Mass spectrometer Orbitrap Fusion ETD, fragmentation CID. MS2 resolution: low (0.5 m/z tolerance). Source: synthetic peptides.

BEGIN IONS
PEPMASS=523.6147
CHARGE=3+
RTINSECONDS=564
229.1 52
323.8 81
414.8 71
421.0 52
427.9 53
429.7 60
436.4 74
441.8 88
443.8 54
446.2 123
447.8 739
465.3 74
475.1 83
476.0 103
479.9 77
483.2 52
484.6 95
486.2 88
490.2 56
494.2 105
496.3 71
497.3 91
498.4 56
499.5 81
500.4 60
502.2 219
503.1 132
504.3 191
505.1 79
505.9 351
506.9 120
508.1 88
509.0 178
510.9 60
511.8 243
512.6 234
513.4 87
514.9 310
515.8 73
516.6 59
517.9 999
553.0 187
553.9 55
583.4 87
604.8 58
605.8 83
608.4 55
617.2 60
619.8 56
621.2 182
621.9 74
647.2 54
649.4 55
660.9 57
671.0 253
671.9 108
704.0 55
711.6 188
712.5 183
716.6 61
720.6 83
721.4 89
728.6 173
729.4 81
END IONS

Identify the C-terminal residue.
Lysine [K].

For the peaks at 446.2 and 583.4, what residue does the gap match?
Delta = 137.2; match: histidine (H) (residue mass 137.1).

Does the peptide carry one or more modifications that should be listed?
No, none to report.

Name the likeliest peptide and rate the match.
LDVHHQKQHLGEK
Confidence: confident, 99%

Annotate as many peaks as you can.
m/z 229.1: b2
m/z 429.7: b7++
m/z 446.2: y4
m/z 447.8: y11+++
m/z 465.3: b4
m/z 486.2: y12+++
m/z 494.2: b8++
m/z 517.9: p-H2O+++
m/z 553.0: y9++
m/z 583.4: y5
m/z 671.0: y11++
m/z 728.6: y12++